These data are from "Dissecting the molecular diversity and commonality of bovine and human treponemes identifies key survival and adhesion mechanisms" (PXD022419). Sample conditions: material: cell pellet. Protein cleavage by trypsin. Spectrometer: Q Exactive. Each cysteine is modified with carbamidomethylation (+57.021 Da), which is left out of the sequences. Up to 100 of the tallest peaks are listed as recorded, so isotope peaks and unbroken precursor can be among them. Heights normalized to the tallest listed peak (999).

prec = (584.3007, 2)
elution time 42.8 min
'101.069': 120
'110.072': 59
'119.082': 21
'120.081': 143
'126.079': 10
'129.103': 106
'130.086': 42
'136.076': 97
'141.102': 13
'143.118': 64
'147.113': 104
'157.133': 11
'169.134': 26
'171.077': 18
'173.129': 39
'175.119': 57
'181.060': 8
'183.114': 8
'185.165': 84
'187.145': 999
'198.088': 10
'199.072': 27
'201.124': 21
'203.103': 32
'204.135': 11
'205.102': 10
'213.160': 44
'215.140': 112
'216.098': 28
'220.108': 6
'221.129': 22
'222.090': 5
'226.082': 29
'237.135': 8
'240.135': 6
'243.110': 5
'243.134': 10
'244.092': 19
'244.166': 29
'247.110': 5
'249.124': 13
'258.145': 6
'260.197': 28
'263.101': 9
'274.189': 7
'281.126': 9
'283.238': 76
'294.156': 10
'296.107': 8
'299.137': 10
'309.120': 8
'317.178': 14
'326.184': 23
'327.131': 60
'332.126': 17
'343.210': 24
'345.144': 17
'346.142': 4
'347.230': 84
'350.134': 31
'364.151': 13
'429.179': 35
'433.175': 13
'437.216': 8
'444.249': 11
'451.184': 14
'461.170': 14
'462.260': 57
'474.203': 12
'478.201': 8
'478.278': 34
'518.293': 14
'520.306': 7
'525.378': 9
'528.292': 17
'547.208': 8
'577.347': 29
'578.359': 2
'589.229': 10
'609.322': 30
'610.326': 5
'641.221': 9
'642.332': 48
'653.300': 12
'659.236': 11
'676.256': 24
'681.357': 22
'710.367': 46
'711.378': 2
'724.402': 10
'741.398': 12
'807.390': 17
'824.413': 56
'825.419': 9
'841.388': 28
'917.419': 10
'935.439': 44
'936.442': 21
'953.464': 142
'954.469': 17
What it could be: {"TIENTFDSIK": "99%"}
Calculated monoisotopic mass: 1166.5819 Da
Precursor error: +4.2 ppm
Intensity explained: 64%
Cleavages seen: 8 of 9
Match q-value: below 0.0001
Order taken from the database: T1-I2
Assignments:
* 120.081 = F immonium
* 129.103 = y1-H2O
* 130.086 = y1-NH3
* 147.113 = y1
* 173.129 = int SI-CO
* 183.114 = int SI-H2O
* 187.145 = a2
* 198.088 = int NT-H2O
* 201.124 = int SI
* 215.140 = b2
* 216.098 = int NT
* 221.129 = int TF-CO
* 226.082 = int EN-H2O
* 243.134 = int IE
* 244.092 = int EN
* 249.124 = int TF
* 260.197 = y2
* 263.101 = int FD
* 327.131 = int ENT-H2O
* 332.126 = int FDS-H2O
* 345.144 = int ENT
* 346.142 = int TFD-H2O
* 347.230 = y3
* 350.134 = int FDS
* 364.151 = int TFD
* 444.249 = y4-H2O
* 451.184 = int TFDS
* 462.260 = y4
* 609.322 = y5
* 610.326 = y5 isotope
* 710.367 = y6
* 807.390 = y7-NH3
* 824.413 = y7
* 825.419 = y7 isotope
* 935.439 = y8-H2O
* 936.442 = y8-H2O isotope
* 953.464 = y8
* 954.469 = y8 isotope
Likely co-fragmented peptide: VHGIAVFADTVNGQPAR (3+, m/z 584.65): y1 175.119, b2 237.135, b3 294.156, y3 343.210, b5 478.278, y5 528.292, b6 577.347, y6 642.332, y7 741.398